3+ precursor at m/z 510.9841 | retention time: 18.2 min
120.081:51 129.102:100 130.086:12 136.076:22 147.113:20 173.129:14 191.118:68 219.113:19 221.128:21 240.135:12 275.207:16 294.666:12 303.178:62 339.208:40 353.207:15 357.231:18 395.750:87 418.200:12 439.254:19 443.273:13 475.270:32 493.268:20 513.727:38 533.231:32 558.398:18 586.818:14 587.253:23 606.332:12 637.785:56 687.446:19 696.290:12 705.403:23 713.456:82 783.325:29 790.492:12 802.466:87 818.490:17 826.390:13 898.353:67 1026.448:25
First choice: RGTKYVIPIIDKK
Confidence in the match: 0.99
Other candidates: none
Molecular formula: C71H123N19O18
Calculated monoisotopic mass: 1529.9293 Da
Mass error: +0.7 ppm
Bond coverage: 6 of 12
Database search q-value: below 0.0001
Precursor neutral mass: 1529.930 Da
Fragment ions: [(129.102, "y1-18"), (130.086, "y1-17"), (136.076, "immonium Y"), (147.113, "y1"), (275.207, "y2"), (294.666, "b5-18^2"), (353.207, "b6^2"), (357.231, "y6^2"), (439.254, "int. PIID"), (443.273, "b4"), (606.332, "b5"), (705.403, "b6"), (713.456, "y6"), (790.492, "a7"), (818.490, "b7")]
Looks chimeric with: GSITFKDSYDDQR, charge 3, m/z 511.24; its peaks: y2 303.178, y4 533.231, y5 696.290, y6 783.325, y7 898.353, y8 1026.448

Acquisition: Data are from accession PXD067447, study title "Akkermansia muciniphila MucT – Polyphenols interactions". Origin (species): Akkermansia muciniphila ATCC BAA-835. Conditions of this sample: strain: MucT (ATCC BAA-835); material: cells; medium: basal medium; treatment: vehicle control; time: 12 h. The enzyme used for digestion was trypsin. The mass spectrometer used was Orbitrap Exploris 480, with HCD as the fragmentation method.